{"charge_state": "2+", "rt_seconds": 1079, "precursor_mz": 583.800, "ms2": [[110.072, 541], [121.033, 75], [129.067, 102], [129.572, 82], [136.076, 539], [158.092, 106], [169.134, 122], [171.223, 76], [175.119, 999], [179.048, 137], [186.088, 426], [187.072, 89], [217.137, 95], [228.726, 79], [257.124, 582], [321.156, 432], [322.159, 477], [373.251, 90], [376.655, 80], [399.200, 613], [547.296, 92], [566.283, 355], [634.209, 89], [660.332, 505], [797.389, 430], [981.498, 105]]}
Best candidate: GQALHGDDVVR (0.99)
Mods: none
Calculated mass: 1165.5840 Da
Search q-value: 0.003
Neutral mass: 1165.585 Da
Peaks accounted for: 110.072 imm(H), 158.092 a2, 175.119 y1, 186.088 b2, 257.124 b3, 322.159 y6-NH3++, 373.251 y3, 399.200 y7++, 660.332 y6, 797.389 y7, 981.498 y9

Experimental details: The biological material was derived from Oryza sativa. The study identifies proteins that bind the rice protein MHZ9 by immunoprecipitation and mass spectrometry. Ethylene-treated etiolated seedlings expressing GFP-MHZ9 were to be compared with wild-type seedlings as negative control. Seedlings treated with ethylene, proteins extracted in NP-40 IP buffer, GFP-Trap bead immunoprecipitation, elution in SDS loading buffer; LC-MS/MS on a Q Exactive. Sample details: material: etiolated seedlings; treatment: ethylene; dose: 10 μL/L; time: 8 h ethylene, 2-day-old seedlings; extract: GFP-Trap immunoprecipitation. Digest: trypsin. Instrument for these spectra: Q Exactive.